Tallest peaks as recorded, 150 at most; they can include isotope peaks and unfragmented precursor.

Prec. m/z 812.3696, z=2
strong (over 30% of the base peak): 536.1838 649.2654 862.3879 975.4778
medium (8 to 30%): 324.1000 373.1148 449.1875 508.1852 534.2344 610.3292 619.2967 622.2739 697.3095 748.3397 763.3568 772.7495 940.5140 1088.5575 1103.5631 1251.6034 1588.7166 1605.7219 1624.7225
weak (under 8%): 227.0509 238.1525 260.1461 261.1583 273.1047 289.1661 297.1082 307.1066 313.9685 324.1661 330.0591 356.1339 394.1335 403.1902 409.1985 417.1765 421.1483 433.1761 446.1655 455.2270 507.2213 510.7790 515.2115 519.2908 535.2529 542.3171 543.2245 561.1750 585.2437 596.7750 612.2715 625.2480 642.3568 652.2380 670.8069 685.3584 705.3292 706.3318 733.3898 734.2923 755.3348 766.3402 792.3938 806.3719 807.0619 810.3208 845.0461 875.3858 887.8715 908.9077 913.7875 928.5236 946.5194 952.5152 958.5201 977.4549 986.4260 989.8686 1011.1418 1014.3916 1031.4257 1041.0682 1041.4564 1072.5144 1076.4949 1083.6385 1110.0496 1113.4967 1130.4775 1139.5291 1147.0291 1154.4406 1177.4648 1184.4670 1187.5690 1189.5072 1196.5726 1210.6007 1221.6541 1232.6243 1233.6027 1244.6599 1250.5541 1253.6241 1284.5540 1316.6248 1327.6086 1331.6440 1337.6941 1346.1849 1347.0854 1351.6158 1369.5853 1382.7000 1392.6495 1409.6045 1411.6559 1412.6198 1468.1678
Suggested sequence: DPC[+57.0215]YLINEGIC[+57.0215]NR (99%)
Elemental formula: C67H106N20O23S2
Monoisotopic mass: 1622.7181 Da
Error: +4.0 ppm
Matched intensity: 44%
Observed mass: 1622.725 Da
Order taken from the database: D1-P2, G9-I10, N12-R13
Ions assigned:
289.17 → y2
449.19 → y3
619.30 → y5
748.34 → y6
862.39 → y7
975.48 → y8
1088.56 → y9
1251.60 → y10
1411.66 → y11
706.33 → y11^2
373.11 → b3
536.18 → b4
649.27 → b5
1233.60 → y10-H2O
697.31 → y11-H2O^2
508.19 → a4
324.10 → internal C[+57.0215]Y

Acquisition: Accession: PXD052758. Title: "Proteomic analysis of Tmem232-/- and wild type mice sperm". Taxonomy: Mus musculus. Sperm lysed in 8 M urea with protease inhibitors, sonicated, BCA-quantified, trypsin-digested, TMT-labelled; UPLC coupled to timsTOF Pro; MaxQuant search against UniProt mouse. Proteins were proteolysed with trypsin. Data were collected on timsTOF Pro. Fragment m/z values are singly charged equivalents where a charge could be assigned, and as recorded otherwise.